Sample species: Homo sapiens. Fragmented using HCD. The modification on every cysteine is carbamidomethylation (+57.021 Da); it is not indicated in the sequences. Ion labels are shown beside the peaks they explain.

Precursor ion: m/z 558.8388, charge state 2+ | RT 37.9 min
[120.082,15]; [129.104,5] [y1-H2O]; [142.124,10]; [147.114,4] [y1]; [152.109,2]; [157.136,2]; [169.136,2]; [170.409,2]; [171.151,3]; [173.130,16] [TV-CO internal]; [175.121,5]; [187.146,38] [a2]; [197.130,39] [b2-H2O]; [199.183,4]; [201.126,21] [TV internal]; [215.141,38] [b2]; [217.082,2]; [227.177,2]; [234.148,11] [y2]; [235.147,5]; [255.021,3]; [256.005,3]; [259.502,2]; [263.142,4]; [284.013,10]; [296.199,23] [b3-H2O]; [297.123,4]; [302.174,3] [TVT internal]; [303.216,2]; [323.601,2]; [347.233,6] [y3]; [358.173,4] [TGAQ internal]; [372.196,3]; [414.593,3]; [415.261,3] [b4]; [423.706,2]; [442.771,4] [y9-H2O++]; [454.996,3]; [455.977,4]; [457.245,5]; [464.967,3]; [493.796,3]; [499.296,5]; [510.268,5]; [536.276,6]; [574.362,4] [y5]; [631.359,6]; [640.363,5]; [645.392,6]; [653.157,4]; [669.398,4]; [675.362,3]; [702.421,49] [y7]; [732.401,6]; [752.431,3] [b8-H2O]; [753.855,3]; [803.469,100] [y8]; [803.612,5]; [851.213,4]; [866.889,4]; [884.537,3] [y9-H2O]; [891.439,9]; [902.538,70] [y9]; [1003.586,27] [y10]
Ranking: {"ITVTGAQVLSK": "99%"}
Elemental formula: C49H89N13O16
Calculated monoisotopic mass: 1115.6550 Da
Backbone bonds with an ion: 8 of 10
Protein match: SLAM family member 8 (SLAMF8, Q9P0V8)
Location: 18-28
Species: Homo sapiens
Precursor neutral mass: 1115.663 Da
Residues whose order the peaks leave open: G5-A6, Q7-V8